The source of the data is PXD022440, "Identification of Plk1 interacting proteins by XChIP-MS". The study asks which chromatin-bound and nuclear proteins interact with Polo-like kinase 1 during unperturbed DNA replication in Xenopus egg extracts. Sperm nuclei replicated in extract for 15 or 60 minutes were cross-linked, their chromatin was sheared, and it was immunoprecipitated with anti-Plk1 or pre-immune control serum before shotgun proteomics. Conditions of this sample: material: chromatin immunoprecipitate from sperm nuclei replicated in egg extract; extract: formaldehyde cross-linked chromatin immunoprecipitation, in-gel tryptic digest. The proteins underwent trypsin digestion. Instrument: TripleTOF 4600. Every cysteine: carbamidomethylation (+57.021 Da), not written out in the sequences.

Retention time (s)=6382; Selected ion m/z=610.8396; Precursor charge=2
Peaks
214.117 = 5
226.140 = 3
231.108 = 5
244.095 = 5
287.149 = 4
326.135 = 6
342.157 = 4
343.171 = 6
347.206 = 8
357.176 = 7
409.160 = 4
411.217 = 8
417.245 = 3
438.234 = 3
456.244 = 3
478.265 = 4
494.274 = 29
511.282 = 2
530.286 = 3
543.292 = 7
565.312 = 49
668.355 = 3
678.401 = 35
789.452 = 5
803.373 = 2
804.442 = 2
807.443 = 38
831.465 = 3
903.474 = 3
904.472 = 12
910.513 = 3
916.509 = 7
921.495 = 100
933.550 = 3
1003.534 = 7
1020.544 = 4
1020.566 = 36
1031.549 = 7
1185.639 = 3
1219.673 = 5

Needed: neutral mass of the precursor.
(m/z − 1.00728) × 2 = 1219.665 Da.

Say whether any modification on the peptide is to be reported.
Modifications to report: none.

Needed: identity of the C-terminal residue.
R = arginine.

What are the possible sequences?
SLVNELAFTAR (0.99)

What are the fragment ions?
244.10: internal NE, 347.21: y3, 494.27: y4, 565.31: y5, 678.40: y6, 807.44: y7, 903.47: y8-18, 904.47: y8-17, 921.50: y8, 1003.53: y9-17, 1020.54: y9

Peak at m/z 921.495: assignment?
The ion y8 accounts for m/z 921.495: the last 8 residues (NELAFTAR), charge 1+.

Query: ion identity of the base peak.
You are looking at y8 at m/z 921.495, which corresponds to the last 8 residues (NELAFTAR), charge 1+.